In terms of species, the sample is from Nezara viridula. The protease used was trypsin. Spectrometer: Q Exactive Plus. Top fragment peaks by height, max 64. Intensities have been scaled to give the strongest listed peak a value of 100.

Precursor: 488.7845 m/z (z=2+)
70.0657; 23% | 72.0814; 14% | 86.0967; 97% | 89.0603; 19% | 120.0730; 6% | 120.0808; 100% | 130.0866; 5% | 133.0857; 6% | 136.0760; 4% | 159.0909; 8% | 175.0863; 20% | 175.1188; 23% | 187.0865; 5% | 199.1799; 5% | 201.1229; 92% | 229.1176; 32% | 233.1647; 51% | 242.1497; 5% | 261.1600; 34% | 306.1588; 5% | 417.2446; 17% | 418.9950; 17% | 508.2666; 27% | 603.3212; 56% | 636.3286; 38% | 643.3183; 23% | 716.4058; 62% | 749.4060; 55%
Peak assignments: 86.10 (L/I immonium) | 120.08 (F immonium) | 159.09 (W immonium) | 175.12 (y1) | 233.16 (a2) | 261.16 (b2) | 417.24 (y3) | 603.32 (y4) | 716.41 (y5)
Leading candidate: FLIWLER (confidence 90%)
Mods: none
Chemical formula: C49H73N11O10
Theoretical neutral mass: 975.5542 Da
Error: +0.3 ppm
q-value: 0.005
Protein match: acylaminoacyl-peptidase (NEZAVI_LOCUS8065, A0A9P0MMM0)
Protein's organism: Nezara viridula
Observed mass: 975.554 Da